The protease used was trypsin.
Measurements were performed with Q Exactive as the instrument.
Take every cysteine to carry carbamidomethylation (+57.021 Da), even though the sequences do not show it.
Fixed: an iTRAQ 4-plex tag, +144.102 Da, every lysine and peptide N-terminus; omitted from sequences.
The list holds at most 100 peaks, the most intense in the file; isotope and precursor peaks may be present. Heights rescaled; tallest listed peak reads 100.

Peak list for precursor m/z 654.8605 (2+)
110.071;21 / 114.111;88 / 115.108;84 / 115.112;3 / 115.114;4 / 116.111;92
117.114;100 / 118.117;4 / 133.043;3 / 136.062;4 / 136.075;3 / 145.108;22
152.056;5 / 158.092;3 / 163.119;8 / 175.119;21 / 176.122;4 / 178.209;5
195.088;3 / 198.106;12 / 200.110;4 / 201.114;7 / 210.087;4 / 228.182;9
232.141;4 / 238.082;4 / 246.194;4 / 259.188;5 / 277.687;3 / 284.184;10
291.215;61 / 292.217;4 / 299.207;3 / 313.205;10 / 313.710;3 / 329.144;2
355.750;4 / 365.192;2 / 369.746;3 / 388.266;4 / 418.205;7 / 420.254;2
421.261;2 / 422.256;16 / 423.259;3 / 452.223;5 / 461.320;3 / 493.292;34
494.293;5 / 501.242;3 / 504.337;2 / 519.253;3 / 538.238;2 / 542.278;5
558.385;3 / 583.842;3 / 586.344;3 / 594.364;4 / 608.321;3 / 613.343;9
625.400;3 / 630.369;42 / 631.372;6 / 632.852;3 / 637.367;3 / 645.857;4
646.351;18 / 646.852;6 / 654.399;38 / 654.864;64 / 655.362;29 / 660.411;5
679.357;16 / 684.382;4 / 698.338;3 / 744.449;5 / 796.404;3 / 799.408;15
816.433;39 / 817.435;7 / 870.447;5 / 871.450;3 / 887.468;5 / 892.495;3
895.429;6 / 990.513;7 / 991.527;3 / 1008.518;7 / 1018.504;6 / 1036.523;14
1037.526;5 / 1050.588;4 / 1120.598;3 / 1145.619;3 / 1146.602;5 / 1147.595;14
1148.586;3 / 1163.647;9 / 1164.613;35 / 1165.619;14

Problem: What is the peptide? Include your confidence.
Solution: RLTDADAMK
Reliability: confident, 99%

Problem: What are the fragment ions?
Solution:
mz,ion
117.114,tag reporter
116.111,tag reporter
114.111,tag reporter
115.108,tag reporter
654.864,prec 2+
291.215,y_1
630.369,b_4
816.433,b_6
493.292,y_3
655.362,prec 2+ 13C
145.108,cleaved tag
646.351,prec-NH3 2+
422.256,y_2
679.357,y_5
799.408,b_6-NH3
613.343,b_4-NH3
1008.518,y_8
990.513,y_8-H2O
817.435,b_6 13C
646.852,prec-NH3 2+ 13C
1018.504,b_8
631.372,b_4 13C
895.429,y_7
887.468,b_7
494.293,y_3 13C
870.447,b_7-NH3
684.382,b_5-NH3
118.117,tag reporter 13C
645.857,prec-H2O 2+
115.114,tag reporter
292.217,y_1 13C
423.259,y_2 13C
871.450,b_7-NH3 13C
115.112,tag reporter
501.242,b_8-NH3 2+
608.321,y_4

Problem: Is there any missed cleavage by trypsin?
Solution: Cleavage was missed after R1, for a total of 1.